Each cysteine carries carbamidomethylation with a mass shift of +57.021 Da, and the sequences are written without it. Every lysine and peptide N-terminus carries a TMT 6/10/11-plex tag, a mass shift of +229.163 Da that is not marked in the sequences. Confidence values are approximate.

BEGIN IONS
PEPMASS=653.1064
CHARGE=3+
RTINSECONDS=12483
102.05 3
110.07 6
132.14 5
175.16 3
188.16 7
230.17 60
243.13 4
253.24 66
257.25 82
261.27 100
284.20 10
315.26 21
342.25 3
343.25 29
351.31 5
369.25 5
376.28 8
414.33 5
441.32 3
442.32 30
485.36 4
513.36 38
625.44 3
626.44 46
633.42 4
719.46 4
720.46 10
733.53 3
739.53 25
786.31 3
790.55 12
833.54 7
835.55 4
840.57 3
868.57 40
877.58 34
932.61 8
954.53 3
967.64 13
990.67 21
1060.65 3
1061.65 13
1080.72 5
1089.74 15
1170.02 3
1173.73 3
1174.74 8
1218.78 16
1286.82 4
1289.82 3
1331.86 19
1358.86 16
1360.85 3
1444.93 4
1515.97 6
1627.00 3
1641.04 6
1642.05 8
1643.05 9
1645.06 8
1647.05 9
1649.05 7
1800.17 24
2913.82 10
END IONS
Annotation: 102.05 -> immonium E | 230.17 -> intact tag | 243.13 -> IE internal | 284.20 -> VAL internal | 315.26 -> a1 | 343.25 -> b1 | 376.28 -> y1 | 414.33 -> a2 | 442.32 -> b2 | 485.36 -> a3 | 513.36 -> b3 | 626.44 -> b4 | 733.53 -> y2 | 739.53 -> b5 | 790.55 -> y3 | 840.57 -> a6 | 868.57 -> b6 | 877.58 -> y4 | 967.64 -> b7 | 990.67 -> y5 | 1080.72 -> b8 | 1089.74 -> y6 | 1218.78 -> y7 | 1331.86 -> y8 | 1515.97 -> y10
Best hit: LVALIEVLSGKK, probability 0.99
Modified residues: only the fixed ones; Theoretical neutral mass: 1956.2956 Da; Error: +0.9 ppm; Matched intensity: 50%; Cleavages seen: 11 of 11; Neutral mass: 1956.297 Da; Order not shown by the fragments: none

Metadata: Material from Mytilus galloprovincialis was analysed. The sample: run type: fraction series; material: gills; mixed conditions: control, solvent control (acetone) and TDCPP 10 µg/L at 7 and 28 days; extract: high pH reversed-phase peptide fraction; fraction: fraction 8. enzyme=trypsin. Instrument for these spectra: LTQ Orbitrap Elite.